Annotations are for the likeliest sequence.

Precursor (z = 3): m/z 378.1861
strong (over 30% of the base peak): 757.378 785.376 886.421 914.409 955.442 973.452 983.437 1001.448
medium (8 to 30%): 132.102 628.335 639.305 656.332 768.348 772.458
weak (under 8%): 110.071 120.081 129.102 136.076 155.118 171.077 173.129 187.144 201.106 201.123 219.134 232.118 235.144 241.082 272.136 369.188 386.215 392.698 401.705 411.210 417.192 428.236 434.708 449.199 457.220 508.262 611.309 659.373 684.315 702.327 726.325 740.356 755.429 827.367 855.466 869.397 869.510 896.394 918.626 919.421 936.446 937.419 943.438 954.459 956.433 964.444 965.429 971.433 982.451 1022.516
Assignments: y1 132.102, y2 219.134, b2 272.136, b3 428.236, b5 656.332, b6 785.376, b7 914.409, b8 1001.448, y2-H2O 201.123, b3-NH3 411.210, b4-NH3 508.262, b5-NH3 639.305, b6-NH3 768.348, b7-NH3++ 449.199, b8-H2O 983.437, a5 628.335, a6 757.378, a7 886.421, a8 973.452, int. DRP 369.188
Plausible peptides: {"RDRPMEESL": "confident, 99%"}
Mods: none; Calculated monoisotopic mass: 1131.5343 Da; Matched intensity: 75%; Cleavages seen: 6 of 8; Species: Homo sapiens; Observed mass: 1131.536 Da; Residues whose order the peaks leave open: R1-D2, P4-M5

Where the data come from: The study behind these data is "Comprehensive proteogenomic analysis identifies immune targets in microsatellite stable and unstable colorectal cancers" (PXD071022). The sample was sourced from Homo sapiens. Sample details: material: primary tumor tissue (large intestine); clinical group: colorectal adenocarcinoma; extract: HLA class I peptides (W6/32 immunoprecipitation). The peptides under study were measured in the absence of a protease digestion step. Tandem mass spectra were obtained on Orbitrap Ascend.